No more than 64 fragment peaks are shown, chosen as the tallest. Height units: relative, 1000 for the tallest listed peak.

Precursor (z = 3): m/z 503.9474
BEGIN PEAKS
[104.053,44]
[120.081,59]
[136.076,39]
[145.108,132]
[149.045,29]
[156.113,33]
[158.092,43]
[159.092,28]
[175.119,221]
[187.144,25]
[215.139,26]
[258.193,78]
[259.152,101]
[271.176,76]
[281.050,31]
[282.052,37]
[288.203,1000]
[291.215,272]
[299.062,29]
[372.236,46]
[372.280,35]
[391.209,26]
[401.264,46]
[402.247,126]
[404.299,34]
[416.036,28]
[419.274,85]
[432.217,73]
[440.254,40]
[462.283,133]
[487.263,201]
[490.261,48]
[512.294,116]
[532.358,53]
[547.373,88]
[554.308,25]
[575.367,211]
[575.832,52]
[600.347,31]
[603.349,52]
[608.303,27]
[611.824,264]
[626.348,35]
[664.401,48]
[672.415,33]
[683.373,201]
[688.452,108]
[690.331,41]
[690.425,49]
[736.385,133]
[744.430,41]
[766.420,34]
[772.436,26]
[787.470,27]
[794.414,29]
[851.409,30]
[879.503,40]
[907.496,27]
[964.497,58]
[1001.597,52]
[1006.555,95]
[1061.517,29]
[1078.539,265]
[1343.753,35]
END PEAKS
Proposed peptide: not identified

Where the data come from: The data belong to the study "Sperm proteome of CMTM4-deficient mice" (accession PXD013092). This one is from Mus musculus. Experimental condition: material: sperm; itraq mix: Cmtm4 knockout and wild type. Digestion enzyme: trypsin. Instrument of acquisition: Q Exactive.